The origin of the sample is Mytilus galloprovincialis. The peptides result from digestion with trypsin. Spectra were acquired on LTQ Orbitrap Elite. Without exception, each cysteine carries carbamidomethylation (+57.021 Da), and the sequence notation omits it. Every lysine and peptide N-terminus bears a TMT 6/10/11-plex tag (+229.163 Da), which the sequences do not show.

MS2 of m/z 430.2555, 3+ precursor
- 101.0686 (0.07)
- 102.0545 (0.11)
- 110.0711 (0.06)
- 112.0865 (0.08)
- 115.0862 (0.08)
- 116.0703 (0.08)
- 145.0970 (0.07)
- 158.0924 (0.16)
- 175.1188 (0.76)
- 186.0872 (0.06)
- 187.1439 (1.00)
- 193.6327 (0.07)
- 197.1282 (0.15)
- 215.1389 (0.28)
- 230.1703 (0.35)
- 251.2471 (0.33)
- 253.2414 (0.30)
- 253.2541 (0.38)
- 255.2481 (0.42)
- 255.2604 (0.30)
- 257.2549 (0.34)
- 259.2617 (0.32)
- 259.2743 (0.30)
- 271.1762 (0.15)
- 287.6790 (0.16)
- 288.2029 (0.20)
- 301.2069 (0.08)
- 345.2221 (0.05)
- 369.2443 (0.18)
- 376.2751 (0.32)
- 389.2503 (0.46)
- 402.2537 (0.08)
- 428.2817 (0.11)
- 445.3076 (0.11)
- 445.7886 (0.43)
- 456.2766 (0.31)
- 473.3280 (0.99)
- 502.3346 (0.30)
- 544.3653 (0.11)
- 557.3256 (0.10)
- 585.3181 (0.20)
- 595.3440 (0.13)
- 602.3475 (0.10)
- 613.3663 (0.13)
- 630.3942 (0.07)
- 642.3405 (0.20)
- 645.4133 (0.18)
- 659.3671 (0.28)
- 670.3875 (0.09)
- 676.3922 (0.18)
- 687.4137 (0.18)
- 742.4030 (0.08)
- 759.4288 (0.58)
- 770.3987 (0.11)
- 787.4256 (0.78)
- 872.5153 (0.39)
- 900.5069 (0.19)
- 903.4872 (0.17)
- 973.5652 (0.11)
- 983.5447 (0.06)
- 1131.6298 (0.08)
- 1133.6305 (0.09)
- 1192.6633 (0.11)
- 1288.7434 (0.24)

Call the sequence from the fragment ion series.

The neutral mass calculated from the precursor m/z 430.2555 and charge 3+ is 1287.745 Da.

Start at 19.018 (water plus a proton) and follow the y series from the C-terminus:
y1 175.1188: +156.1010 = R
y2 288.2029: +113.0841 = L/I
y3 389.2503: +101.0474 = T
y4 502.3346: +113.0843 = L/I
y5 630.3942: +128.0596 = Q
y6 687.4137: +57.0195 = G
y8 903.4872: +216.0735 = a gap that could be D + T, or E + S
What is left from the last y ion to MH+: 385.26 = R with the terminal +229.16

In the b series, reading runs from the N-terminus and begins at a proton (1.007):
b 602.3475: +601.3402 = possibly W + W, after taking off the terminal +229.16
b 659.3671: +57.0196 = G
b 787.4256: +128.0585 = Q
b 900.5069: +113.0813 = L/I
From the final b ion to the full peptide (MH+, water subtracted): 370.23 = an unread stretch

These singly charged ions give only part of the sequence: R(216.0735 Da)GQLTLR. I and L are not distinguished.

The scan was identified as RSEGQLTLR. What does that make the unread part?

216.0735: SE, 216.075 by calculation
The peptide's calculated mass is 1287.746 Da.

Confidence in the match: near certain, 99%
Peaks accounted for: b5 = 787.43, y1 = 175.12, a5 = 759.43, y3 = 389.25, a6 = 872.52, intact tag = 230.17, b2-NH3 = 456.28, y4 = 502.33, b4 = 659.37, b3-NH3 = 585.32, y2 = 288.20, b4-NH3 = 642.34, b6 = 900.51, y6 = 687.41, y8 = 903.49, y1-NH3 = 158.09, y2-NH3 = 271.18, y5-NH3 = 613.37, b5-NH3 = 770.40, a2 = 445.31, E immonium = 102.05, b3 = 602.35, y6-NH3 = 670.39, R-NH3 immonium = 112.09, y5 = 630.39, b7-H2O = 983.54